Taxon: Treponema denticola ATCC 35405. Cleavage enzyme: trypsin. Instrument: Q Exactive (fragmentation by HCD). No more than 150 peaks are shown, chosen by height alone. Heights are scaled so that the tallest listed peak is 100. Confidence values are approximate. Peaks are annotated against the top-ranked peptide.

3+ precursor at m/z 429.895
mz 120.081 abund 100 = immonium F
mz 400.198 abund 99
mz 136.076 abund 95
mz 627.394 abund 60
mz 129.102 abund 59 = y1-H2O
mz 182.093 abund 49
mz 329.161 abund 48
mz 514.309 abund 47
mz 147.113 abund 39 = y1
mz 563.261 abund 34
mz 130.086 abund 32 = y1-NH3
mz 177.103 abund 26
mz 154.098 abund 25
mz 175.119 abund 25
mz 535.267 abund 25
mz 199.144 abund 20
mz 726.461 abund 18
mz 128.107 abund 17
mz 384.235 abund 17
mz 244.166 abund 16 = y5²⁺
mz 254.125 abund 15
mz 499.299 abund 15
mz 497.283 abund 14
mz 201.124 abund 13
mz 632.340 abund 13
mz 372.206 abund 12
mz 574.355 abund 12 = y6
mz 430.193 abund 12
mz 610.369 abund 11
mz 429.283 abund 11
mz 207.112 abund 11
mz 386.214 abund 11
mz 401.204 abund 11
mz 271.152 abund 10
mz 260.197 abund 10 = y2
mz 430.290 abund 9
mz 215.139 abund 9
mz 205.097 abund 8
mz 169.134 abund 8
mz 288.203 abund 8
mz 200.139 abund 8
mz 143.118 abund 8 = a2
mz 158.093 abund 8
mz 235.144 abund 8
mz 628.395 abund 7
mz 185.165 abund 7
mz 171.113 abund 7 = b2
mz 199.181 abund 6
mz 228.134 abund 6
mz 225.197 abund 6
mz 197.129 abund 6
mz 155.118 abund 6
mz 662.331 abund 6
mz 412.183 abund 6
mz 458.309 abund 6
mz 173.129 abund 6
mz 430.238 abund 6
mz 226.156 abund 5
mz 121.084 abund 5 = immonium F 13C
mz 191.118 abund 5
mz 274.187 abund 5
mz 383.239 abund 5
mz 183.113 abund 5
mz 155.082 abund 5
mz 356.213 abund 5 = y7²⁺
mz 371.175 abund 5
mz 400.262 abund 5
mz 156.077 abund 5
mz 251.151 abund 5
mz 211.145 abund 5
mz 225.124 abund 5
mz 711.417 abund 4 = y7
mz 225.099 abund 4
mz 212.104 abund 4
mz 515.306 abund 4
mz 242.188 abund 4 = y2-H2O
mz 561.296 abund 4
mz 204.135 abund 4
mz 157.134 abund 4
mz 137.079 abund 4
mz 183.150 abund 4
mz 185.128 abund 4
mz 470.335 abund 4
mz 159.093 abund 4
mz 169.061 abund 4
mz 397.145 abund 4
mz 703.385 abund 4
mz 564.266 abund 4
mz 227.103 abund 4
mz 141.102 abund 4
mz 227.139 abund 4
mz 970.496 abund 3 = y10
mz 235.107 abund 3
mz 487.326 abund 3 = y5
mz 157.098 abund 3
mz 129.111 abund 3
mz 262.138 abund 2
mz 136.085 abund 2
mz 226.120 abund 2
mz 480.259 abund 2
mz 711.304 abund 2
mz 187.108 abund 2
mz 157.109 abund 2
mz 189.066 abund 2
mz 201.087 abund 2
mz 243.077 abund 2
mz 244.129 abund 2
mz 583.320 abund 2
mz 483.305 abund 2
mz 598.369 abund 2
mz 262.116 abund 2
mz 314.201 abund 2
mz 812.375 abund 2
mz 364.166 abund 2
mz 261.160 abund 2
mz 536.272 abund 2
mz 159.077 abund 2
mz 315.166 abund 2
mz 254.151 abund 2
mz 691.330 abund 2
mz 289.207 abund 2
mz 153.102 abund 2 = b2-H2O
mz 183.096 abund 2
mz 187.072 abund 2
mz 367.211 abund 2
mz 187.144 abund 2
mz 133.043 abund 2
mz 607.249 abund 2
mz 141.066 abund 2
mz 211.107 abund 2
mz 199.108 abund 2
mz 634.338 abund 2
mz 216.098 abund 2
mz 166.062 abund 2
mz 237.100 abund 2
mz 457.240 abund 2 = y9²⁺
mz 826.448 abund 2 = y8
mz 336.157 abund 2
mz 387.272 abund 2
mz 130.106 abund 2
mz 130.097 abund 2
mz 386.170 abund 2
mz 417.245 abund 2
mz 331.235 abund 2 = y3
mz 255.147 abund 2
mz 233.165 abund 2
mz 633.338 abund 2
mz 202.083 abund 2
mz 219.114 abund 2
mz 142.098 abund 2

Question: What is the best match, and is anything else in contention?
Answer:
1. IGFGSDHSGVALK | very strong, 99%

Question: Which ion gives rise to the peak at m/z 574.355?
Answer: The peak at m/z 574.355 is assigned to y6, which represents the last 6 residues (SGVALK), charge 1+.

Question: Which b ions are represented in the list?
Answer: b2.